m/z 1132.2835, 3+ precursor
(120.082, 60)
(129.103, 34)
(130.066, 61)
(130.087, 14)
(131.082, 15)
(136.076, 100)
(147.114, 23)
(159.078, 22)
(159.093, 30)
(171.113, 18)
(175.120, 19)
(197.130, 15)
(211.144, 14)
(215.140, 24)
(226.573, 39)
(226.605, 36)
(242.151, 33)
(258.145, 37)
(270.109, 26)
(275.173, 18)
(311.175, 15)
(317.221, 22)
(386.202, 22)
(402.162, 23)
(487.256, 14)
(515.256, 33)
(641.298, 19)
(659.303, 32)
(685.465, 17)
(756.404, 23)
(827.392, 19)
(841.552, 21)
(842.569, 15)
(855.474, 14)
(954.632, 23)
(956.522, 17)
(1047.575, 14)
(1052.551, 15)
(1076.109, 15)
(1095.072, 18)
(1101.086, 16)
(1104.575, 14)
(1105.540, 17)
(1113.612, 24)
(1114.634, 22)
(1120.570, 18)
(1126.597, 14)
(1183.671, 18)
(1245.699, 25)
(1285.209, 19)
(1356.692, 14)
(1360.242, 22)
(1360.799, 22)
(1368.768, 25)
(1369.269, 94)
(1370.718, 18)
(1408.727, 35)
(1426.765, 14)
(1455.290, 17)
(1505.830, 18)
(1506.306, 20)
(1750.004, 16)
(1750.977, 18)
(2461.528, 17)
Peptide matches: {"SGLQTGDPAGFTLADTLAC[Carbamidomethyl]GTVGHIIGVGVVLGLK": "90%"}
Modified residues: carbamidomethylation on C19 | Molecular formula: C150H248N40O47S | Error: +9.4 ppm | Intensity explained: 31% | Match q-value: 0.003 | Precursor neutral mass: 3393.829 Da | Peptide ends: one end was not made by the enzyme
What each peak is:
120.082 → imm. F
129.103 → y_1-H2O+
130.087 → y_1-NH3+
147.114 → y_1+
258.145 → b_3+
270.109 → int GDP
317.221 → y_3+
386.202 → b_4+
402.162 → int QTGD
487.256 → b_5+
641.298 → b_7-H2O+
659.303 → b_7+
685.465 → y_7+
827.392 → b_9+
841.552 → y_9+
954.632 → y_10+
1126.597 → precursor-NH3+++
1360.242 → y_28-NH3++
1368.768 → y_28++
1750.004 → y_18+

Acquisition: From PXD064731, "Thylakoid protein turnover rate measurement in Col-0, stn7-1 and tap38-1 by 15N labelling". Sample source (organism): Arabidopsis thaliana. For digestion, trypsin was used. Spectra were acquired by HCD fragmentation; the instrument was Orbitrap Exploris 240.